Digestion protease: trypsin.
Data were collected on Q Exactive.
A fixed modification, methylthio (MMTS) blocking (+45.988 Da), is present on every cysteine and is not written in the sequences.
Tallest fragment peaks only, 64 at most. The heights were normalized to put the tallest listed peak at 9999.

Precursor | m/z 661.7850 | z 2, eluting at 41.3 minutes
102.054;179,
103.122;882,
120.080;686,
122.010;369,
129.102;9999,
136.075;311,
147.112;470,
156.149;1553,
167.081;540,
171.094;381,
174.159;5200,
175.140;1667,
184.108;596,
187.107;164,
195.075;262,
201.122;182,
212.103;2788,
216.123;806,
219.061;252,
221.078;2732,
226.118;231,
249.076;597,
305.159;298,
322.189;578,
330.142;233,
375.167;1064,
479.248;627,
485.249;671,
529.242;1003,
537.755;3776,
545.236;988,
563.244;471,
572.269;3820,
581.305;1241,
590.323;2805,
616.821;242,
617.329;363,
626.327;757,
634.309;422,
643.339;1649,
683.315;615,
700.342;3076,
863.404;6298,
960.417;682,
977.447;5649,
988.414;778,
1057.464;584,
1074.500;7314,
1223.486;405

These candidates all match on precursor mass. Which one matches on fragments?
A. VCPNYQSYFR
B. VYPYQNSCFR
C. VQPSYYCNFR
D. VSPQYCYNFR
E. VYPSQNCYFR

A, sequence VCPNYQSYFR.

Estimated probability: 99%
Marked peaks: 1074.500 -> y8, 863.404 -> y6, 977.447 -> y7, 537.755 -> y8 2+, 700.342 -> y5, 212.103 -> internal PN, 221.078 -> a2, 375.167 -> internal PNY, 529.242 -> y8-NH3 2+, 120.080 -> immonium F, 960.417 -> y7-NH3, 485.249 -> y3, 683.315 -> y5-NH3, 249.076 -> b2, 184.108 -> internal PN-CO, 1057.464 -> y8-NH3, 322.189 -> y2, 1223.486 -> y9, 136.075 -> immonium Y, 305.159 -> y2-NH3